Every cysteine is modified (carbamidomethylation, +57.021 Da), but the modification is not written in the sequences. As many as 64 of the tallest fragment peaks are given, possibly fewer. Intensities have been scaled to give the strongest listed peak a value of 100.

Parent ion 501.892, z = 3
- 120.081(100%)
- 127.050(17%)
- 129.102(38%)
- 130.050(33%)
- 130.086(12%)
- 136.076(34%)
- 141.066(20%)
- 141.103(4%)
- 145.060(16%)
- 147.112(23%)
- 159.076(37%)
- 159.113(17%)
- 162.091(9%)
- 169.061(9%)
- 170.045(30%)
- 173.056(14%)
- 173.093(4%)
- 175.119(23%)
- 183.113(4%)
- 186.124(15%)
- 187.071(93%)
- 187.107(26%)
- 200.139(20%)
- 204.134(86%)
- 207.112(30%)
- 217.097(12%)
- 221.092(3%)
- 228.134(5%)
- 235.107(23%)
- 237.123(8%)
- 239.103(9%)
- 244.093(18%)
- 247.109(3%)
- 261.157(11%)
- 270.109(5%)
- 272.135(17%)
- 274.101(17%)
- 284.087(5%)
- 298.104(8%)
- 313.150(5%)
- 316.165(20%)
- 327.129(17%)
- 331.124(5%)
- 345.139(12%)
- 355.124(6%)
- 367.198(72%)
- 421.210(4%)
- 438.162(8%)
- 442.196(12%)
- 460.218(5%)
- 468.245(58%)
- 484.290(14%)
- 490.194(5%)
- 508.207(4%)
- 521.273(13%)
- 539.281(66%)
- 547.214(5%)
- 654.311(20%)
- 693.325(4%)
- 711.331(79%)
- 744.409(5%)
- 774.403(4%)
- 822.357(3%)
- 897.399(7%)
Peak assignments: 147.112 [y(1)]; 204.134 [y(2)]; 367.198 [y(3)]; 468.245 [y(4)]; 539.281 [y(5)]; 654.311 [y(6)]; 711.331 [y(7)]; 897.399 [y(9)]; 235.107 [b(2)]; 421.210 [b(4)]; 129.102 [y(1)-H2O]; 130.086 [y(1)-NH3]; 186.124 [y(2)-H2O]; 187.107 [y(2)-NH3]; 521.273 [y(5)-H2O]; 693.325 [y(7)-H2O]; 822.357 [y(8)-H2O]; 217.097 [b(2)-H2O]; 316.165 [b(3)-H2O]; 460.218 [b(5)-H2O]; 207.112 [a(2)]; 127.050 [int. SG-H2O]; 145.060 [int. SG]; 159.076 [int. GE-CO]; 169.061 [int. GE-H2O]; 173.056 [int. GD]; 173.093 [int. AT]; 187.071 [int. GE]; 221.092 [int. YG]; 244.093 [int. GEG]; 274.101 [int. SGE]; 331.124 [int. SGEG]; 345.139 [int. GDAT]; 120.081 [imm(F)]; 136.076 [imm(Y)]
Candidate sequences:
* FSVSGEGEGDATYGK: very high
Modified residues: none; Elemental formula: C64H94N16O26; Monoisotopic mass: 1502.6525 Da; Intensity explained: 76%; Taxon: Aequorea victoria

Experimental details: The sample was prepared from Verticillium dahliae JR2. The study examines how the transcription factor Vta3 of the tomato wilt fungus Verticillium dahliae controls virulence genes and the regulator Mtf1. For proteomics, GFP-Trap pull-downs from the wild type, a free-GFP strain and a Vta3-GFP strain tested whether Mtf1 co-purifies with Vta3. Experimental condition: strain: JR2; material: mycelium; medium: potato dextrose medium; time: 5 days growth; extract: GFP-Trap pull-down eluate. Protein digestion was performed with trypsin. What were the spectra measured on? Q Exactive HF. Processing: isotope clusters collapsed and converted to charge 1; other peaks left as measured.